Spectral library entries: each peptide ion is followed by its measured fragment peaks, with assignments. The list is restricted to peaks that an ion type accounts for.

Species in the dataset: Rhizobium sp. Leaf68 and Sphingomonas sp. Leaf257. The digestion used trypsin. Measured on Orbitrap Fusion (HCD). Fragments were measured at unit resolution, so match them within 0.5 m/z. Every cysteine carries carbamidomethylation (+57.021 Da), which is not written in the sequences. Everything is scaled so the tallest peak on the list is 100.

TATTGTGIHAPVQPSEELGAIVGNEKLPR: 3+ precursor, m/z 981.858
272.17 , 49 y2 / 385.26 , 20 y3 / 407.38 , 15 y7++ / 513.44 , 46 y4 / 549.03 , 16 y10++
577.55 , 28 y11++ / 633.94 , 17 y12++ / 685.30 , 15 b8-H2O / 756.54 , 21 y6 / 775.05 , 14 b16++
813.49 , 81 y7 / 814.58 , 30 y7 isotope / 830.57 , 19 b17-H2O++ / 839.63 , 31 b17++ / 855.18 , 59 y16++
890.90 , 13 y26+++ / 895.87 , 24 b18++ / 910.15 , 28 y17-H2O++ / 911.49 , 42 b10 / 912.59 , 100 y8
913.58 , 35 y8 isotope / 915.59 , 17 b19-H2O++ / 919.07 , 16 y17++ / 924.78 , 52 b19++ or y27+++ / 951.14 , 37 b20-H2O++
960.13 , 45 b20++ / 976.13 , 57 parent-H2O+++ / 1008.56 , 18 b11 / 1017.23 , 86 y19++ / 1025.67 , 31 y9
1026.76 , 18 y9 isotope / 1052.73 , 55 y20++ / 1096.60 , 14 y10 / 1121.29 , 21 y21++ / 1153.69 , 19 y11
Certainty: 99%